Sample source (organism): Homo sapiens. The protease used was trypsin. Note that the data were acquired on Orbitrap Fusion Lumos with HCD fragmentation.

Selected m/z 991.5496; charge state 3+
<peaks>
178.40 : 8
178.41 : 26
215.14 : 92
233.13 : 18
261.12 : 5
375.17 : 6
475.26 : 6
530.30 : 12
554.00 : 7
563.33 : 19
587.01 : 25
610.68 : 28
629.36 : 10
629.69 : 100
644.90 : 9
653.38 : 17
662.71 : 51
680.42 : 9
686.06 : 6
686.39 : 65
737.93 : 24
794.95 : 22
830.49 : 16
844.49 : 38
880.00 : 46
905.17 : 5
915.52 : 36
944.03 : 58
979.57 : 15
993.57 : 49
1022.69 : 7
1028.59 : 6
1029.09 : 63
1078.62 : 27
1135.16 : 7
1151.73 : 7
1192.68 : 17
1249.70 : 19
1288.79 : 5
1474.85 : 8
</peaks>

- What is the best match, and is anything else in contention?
  [+304.2071]-TK[+304.2071]AIEHADGGVAAGVAVLDNPYPV (0.99)

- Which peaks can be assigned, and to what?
  215.14 [y2]; 1029.09 [b16(2+)]; 944.03 [b14(2+)]; 993.57 [b15(2+)]; 880.00 [b12(2+)]; 844.49 [b11(2+)]; 915.52 [b13(2+)]; 1078.62 [b17(2+)]; 737.93 [b8(2+)]; 794.95 [b10(2+)]; 1249.70 [b20(2+)]; 233.13 [PY-CO internal]; 1192.68 [b19(2+)]; 680.42 [b7(2+)]; 644.90 [b6(2+)]; 1474.85 [b8]; 1022.69 [b4]; 1151.73 [b5]; 1135.16 [b18(2+)]; 375.17 [NPY internal]; 475.26 [y4]; 1288.79 [b6]; 261.12 [PY internal]